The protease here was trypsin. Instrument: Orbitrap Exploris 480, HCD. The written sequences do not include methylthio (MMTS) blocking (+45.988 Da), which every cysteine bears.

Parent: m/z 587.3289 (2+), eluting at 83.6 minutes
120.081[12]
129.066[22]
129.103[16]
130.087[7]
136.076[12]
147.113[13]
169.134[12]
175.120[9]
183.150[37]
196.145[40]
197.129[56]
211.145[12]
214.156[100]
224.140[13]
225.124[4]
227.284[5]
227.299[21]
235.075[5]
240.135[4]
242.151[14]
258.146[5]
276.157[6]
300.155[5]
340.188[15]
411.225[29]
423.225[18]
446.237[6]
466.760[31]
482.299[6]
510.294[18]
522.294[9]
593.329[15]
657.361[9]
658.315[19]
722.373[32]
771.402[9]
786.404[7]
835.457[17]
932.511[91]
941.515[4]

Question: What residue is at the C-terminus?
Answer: Lysine (K).

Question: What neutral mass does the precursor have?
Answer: Result 1172.643 Da; calc: (m/z − 1.00728) × 2.

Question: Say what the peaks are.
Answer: y1 = 147.113 | y2 = 276.157 | y3 = 423.225 | y4 = 522.294 | y5 = 593.329 | y6 = 722.373 | y7 = 835.457 | y8 = 932.511 | y8^2+ = 466.760 | b2 = 242.151 | y1-H2O = 129.103 | y1-NH3 = 130.087 | y2-H2O = 258.146 | b2-H2O = 224.140 | b2-NH3 = 225.124 | a2 = 214.156 | internal-IP-CO = 183.150 | internal-IP = 211.145 | internal-EAV = 300.155 | internal-PIE = 340.188 | internal-PIEA = 411.225 | internal-PIEAV = 510.294 | internal-PIEAVF = 657.361 | imm(F) = 120.081

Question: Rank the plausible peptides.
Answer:
#1 QIPIEAVFQ[+0.9840]K (0.99)

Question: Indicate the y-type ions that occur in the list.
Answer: y1, y2, y3, y4, y5, y6, y7 and y8.

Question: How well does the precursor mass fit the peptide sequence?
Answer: That is an error of -0.7 ppm, since the calculated m/z is 587.3293.